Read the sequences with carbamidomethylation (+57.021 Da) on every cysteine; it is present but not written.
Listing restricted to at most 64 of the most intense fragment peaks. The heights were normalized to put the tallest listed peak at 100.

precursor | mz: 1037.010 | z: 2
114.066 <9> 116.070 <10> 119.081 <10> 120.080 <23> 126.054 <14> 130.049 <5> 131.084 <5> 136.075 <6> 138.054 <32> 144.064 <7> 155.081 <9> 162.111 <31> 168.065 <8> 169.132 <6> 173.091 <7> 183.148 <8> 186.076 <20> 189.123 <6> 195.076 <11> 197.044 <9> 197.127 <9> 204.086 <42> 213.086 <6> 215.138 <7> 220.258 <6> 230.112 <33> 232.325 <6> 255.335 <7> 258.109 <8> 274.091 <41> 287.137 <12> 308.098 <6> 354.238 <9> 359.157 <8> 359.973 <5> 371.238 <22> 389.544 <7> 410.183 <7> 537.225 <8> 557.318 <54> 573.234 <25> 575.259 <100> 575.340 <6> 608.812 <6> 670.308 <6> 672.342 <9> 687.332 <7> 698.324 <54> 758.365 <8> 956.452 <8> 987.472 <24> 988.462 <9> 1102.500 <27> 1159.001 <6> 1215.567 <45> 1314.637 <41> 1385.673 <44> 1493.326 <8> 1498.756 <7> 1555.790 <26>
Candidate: TQESAGLAVIDWEDWRPV at M+1 (highly likely)
Modifications: none; Elemental formula: C93H138N24O30; Explained intensity: 38%; Bonds covered: 13 of 17; Protein: Hyaluronidase-2 (HYAL2, Q12891); Organism: Homo sapiens; Precursor neutral mass: 2072.005 Da (M+1 peak)
Assigned peaks:
557.318	y4
1215.567	y9
1385.673	y11
1314.637	y10
230.112	b2
1102.500	y8
1555.790	y13
987.472	y7
371.238	y3
672.342	y5
197.127	y2-H2O
359.157	b3
758.365	b8
215.138	y2
687.332	b7
1498.756	y12
670.308	b7-NH3
213.086	b2-NH3

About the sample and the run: The sample was prepared from Homo sapiens. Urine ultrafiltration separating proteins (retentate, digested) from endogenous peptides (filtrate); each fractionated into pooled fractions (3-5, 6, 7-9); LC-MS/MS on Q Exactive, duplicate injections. Sample conditions: material: urine; clinical group: healthy; extract: endogenous peptide fraction (ultrafiltrate); fraction: fraction 6; method: LC-MS/MS, Q Exactive. Fragmentation | HCD.